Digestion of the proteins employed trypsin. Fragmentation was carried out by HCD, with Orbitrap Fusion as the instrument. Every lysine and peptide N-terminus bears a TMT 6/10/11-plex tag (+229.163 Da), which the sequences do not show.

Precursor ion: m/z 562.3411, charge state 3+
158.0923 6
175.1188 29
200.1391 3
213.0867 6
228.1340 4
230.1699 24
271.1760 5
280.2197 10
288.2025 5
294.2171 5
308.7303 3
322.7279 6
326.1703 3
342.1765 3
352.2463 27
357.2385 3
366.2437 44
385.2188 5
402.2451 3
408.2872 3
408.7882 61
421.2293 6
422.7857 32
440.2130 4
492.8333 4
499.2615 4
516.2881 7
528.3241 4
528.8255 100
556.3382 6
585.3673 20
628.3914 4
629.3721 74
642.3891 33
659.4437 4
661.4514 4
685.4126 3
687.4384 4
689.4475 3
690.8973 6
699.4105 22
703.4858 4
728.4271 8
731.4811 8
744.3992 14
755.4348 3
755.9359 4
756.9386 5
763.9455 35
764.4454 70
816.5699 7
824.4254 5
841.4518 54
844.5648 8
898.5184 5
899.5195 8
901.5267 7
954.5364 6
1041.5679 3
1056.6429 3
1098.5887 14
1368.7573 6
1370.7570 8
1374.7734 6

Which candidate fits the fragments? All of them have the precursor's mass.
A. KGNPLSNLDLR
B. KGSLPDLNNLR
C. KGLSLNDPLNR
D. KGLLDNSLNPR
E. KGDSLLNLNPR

B = KGSLPDLNNLR. The number of matched b and y ions is 9 for A, 22 for B, 11 for C, 5 for D and 5 for E.

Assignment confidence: secure, 99%
Ions assigned:
528.83 b6++
629.37 y5+
841.45 y7+
366.24 b3++
642.39 b8++
422.79 b4++
175.12 y1+
230.17 intact tag
699.41 b9++
585.37 b7++
744.40 y6+
1098.59 y10+
844.56 b4+
731.48 b3+
816.57 a4+
516.29 y4+
213.09 int. PD
556.34 prec-H2O+++
158.09 y1-NH3+
690.90 b9-NH3++
421.23 y7++
322.73 b2++
954.54 y8+
385.22 y3-NH3+
294.22 b1++
288.20 y2+
271.18 y2-NH3+
824.43 y7-NH3+
499.26 y4-NH3+
703.49 a3+
440.21 int. PDLN
228.13 int. LN
1041.57 y9+
342.18 int. LNN
326.17 int. LPD
402.25 y3+
200.14 int. LN-CO
357.24 b3-H2O++
1056.64 b6+